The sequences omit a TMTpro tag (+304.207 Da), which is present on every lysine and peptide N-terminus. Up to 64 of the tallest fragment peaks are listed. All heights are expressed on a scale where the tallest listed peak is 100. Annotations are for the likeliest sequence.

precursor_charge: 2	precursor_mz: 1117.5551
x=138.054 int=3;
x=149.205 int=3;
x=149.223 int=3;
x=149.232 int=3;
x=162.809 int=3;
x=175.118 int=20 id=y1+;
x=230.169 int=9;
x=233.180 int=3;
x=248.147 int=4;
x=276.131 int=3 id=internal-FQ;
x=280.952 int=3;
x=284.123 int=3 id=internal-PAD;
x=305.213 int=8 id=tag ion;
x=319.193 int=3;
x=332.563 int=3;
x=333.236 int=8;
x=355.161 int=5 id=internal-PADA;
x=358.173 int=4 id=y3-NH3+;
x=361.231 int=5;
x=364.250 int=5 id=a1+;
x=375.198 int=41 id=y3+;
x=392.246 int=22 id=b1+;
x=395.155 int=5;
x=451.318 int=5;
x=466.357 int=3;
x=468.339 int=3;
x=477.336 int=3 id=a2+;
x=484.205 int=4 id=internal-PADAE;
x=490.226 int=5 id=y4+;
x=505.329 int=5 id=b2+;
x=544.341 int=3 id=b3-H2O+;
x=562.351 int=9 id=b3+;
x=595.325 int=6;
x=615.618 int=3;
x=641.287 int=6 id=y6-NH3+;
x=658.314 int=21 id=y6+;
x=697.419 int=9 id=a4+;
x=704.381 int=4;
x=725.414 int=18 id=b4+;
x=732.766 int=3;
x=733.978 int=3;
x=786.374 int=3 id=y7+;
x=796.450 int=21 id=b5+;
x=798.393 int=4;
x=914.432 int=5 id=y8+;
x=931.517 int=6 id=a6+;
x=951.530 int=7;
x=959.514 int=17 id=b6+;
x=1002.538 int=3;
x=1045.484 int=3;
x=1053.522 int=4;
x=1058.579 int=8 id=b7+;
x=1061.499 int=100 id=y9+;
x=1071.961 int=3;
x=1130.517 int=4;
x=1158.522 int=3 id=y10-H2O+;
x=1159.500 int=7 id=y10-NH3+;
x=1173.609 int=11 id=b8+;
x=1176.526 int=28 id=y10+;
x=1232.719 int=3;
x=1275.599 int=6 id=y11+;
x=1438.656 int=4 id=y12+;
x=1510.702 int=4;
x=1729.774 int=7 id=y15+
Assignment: SLGYAYVN(deam)FQQPADAER (prob. 99%)
Elemental formula: C94[13C]7H149N23[15N]2O32 | Theoretical neutral mass: 2233.0976 Da | Cleavages seen: 14 of 16 | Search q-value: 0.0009 | Neutral mass: 2233.096 Da | Order taken from the database: P12-A13, A15-E16

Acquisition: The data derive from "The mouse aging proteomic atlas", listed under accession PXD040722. Sample source (organism): Mus musculus. Proteolysis: trypsin. The measurements were made on Orbitrap Fusion Lumos.